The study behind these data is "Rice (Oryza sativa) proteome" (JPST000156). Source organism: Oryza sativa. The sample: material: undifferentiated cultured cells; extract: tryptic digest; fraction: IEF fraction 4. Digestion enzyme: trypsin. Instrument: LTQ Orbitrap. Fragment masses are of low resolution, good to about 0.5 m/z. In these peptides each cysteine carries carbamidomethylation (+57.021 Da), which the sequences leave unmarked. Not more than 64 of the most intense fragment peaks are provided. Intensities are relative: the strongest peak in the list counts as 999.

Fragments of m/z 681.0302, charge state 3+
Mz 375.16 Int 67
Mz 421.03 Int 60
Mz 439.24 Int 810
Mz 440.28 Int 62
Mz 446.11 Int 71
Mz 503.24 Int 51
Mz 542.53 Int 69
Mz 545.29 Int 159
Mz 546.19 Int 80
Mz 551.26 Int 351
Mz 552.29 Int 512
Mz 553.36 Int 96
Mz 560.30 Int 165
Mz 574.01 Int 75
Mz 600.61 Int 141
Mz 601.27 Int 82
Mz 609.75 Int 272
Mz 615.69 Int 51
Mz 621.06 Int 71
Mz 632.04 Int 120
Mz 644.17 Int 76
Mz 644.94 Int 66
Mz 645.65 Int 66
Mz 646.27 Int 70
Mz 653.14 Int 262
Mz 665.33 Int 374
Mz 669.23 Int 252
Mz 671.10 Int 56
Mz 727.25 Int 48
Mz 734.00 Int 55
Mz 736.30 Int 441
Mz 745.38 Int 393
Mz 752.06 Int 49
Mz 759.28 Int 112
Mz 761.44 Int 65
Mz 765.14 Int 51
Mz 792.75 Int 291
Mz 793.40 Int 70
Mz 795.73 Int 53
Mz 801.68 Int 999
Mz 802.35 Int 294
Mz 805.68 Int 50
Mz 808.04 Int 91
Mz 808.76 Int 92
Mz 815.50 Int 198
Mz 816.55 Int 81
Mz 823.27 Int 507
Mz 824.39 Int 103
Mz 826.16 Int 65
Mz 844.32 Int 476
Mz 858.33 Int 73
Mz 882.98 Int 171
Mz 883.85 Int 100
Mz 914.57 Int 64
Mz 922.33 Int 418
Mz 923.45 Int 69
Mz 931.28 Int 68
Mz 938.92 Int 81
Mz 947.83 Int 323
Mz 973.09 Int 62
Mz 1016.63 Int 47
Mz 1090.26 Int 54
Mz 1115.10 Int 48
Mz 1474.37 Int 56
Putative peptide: DMKPQTFASLVSALLYEK, probability 0.99
Mods: none
Formula: C93H149N21O28S
Monoisotopic mass: 2040.0602 Da
Error: +4.2 ppm
Explained intensity: 62%
Cleavages seen: 9 of 17
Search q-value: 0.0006
Protein's organism: Oryza sativa
Fragment annotation:
b_3: 375.16
y_3: 439.24
y_3 13C: 440.28
b_10-18(2+): 551.26
y_4: 552.29
y_4 13C: 553.36
b_10(2+): 560.30
b_11-17(2+) or b_11-18(2+): 601.27
b_11(2+): 609.75
b_12(2+): 653.14
y_5: 665.33
y_12(2+): 671.10
y_6: 736.30
b_14(2+): 745.38
b_15-18(2+): 792.75
b_15(2+): 801.68
y_7: 823.27
y_7 13C: 824.39
y_8: 922.33
y_8 13C: 923.45
b_17-18(2+): 938.92
b_17(2+): 947.83